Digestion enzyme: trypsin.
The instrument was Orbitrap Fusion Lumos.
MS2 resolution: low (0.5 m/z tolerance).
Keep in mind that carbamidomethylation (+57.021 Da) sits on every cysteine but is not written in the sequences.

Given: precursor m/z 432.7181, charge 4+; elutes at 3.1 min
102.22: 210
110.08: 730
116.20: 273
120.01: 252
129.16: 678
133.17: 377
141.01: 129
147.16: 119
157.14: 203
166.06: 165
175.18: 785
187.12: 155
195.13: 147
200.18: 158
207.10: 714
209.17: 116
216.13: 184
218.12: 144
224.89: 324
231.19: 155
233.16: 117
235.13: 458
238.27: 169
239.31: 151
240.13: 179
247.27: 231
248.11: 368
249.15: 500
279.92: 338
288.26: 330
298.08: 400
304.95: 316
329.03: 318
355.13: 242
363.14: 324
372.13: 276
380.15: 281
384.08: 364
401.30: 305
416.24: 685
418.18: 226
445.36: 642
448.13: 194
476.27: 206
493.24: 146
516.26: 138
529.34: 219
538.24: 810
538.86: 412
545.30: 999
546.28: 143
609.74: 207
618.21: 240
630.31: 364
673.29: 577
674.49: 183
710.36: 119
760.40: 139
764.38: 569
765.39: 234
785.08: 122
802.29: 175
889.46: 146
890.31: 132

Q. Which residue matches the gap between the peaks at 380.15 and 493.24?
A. Observed 113.09, residue mass 113.08, matched to leucine or isoleucine (L/I).

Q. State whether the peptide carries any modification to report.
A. Modifications to report: none.

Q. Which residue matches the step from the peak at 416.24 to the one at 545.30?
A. A gap of 129.06 fits glutamate (E), residue mass 129.04.

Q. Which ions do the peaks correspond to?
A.
m/z 175.18: y1 +R
m/z 288.26: y2 +I
m/z 416.24: y3 +Q
m/z 545.30: y4 +E
m/z 673.29: y5 +K
m/z 802.29: y6 +E
m/z 889.46: y7 +S
m/z 445.36: y7^2+
m/z 538.24: y9^2+ +GE
m/z 618.21: y10^2+ +C
m/z 380.15: b3 +KHN
m/z 493.24: b4 +L
m/z 247.27: b4^2+
m/z 710.36: b6 +CG
m/z 157.14: y1-H2O
m/z 476.27: b4-NH3
m/z 238.27: a2 or b4-H2O^2+
m/z 110.08: imm(H)
m/z 546.28: y4 isotope
m/z 674.49: y5 isotope

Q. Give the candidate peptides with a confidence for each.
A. {"KHNLCGESEKEQIR": "99%"}

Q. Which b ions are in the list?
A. b3, b4 and b6.

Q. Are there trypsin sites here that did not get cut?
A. Missed after K1 and K10; count 2.

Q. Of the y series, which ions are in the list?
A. y1, y2, y3, y4, y5, y6, y7, y9 and y10.

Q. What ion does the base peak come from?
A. m/z 545.30 is labelled y4, which refers to the last 4 residues (EQIR), charge 1+.